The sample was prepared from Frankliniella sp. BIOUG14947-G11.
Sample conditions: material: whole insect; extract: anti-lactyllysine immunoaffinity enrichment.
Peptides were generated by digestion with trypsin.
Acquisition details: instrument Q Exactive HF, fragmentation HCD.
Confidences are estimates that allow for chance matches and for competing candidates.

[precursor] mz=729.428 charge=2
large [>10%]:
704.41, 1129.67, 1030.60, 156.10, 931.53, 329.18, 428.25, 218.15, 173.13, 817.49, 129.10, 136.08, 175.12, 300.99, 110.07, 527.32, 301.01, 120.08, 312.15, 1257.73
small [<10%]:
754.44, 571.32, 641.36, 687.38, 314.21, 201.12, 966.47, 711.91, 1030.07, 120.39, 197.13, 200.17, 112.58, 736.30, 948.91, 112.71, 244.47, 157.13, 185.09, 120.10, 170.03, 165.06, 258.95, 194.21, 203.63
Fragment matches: 120.08 imm(F), 173.13 a1, 175.12 y1, 185.09 internal-PS, 312.15 b2-NH3, 329.18 b2, 428.25 b3, 527.32 b4, 641.36 b5, 687.38 y6-NH3, 704.41 y6, 754.44 b6, 817.49 y7, 931.53 y8, 1030.60 y9, 1129.67 y10, 1257.73 y11
Candidates: {"K[+72.0211]QVVNIPSFVVR": "90%"}
PTMs: lactylation on K1; Formula: C67H112N18O18; Explained intensity: 65%; Backbone bonds with an ion: 7 of 11; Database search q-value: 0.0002; From protein: Small ribosomal subunit protein uS4 (LOC113209073, A0A6J1SLM3); Position in protein: 140-151